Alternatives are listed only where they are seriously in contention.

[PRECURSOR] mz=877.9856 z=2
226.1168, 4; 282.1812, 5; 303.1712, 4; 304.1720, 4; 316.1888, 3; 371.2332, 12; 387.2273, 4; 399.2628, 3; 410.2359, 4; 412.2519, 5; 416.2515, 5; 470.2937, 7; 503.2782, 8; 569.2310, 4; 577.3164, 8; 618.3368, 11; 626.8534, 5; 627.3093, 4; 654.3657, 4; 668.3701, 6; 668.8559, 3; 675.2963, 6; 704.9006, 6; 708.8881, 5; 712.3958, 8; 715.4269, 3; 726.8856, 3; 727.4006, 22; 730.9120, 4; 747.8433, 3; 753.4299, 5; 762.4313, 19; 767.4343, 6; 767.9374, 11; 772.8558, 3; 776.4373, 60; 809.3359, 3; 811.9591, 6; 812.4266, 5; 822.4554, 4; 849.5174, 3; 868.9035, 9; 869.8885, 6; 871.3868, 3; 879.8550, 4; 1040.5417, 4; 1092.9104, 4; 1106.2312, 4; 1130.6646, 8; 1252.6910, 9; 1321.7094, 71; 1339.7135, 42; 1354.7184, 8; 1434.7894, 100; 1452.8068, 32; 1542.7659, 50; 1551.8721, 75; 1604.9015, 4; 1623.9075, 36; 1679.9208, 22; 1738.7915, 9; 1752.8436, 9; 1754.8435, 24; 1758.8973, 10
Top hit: VTVSPGDRVEIVSIVAGG
Conf.: high, 99%
Competing matches: none close
Formula: C76H131N21O26 | Precursor mass error: -0.4 ppm | Matched intensity: 60% | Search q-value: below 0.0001 | Taxon: Akkermansia muciniphila | Precursor neutral mass: 1753.957 Da
Annotation:
y4 303.1712
y5 416.2515
y6 503.2782
y8 715.4269
b4 387.2273
b8 812.4266
b10 1040.5417
b11(2+) 577.3164
b12 1252.6910
b12(2+) 626.8534
b13 1339.7135
b14 1452.8068
b15 1551.8721
b15(2+) 776.4373
b16(2+) 811.9591
b17 1679.9208
b3-H2O 282.1812
b12-NH3(2+) 618.3368
b13-H2O 1321.7094
b14-H2O 1434.7894
b15-H2O(2+) 767.4343
b15-NH3(2+) 767.9374
b16-H2O 1604.9015
int. VSIV 399.2628

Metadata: Material from Akkermansia muciniphila ATCC BAA-835 was analysed. Conditions of this sample: strain: ATCC BAA-835; treatment: monoculture; medium: BHI base medium; material: cell pellet; time: 24 h. Protein digestion was performed with trypsin. These spectra were measured on timsTOF Pro.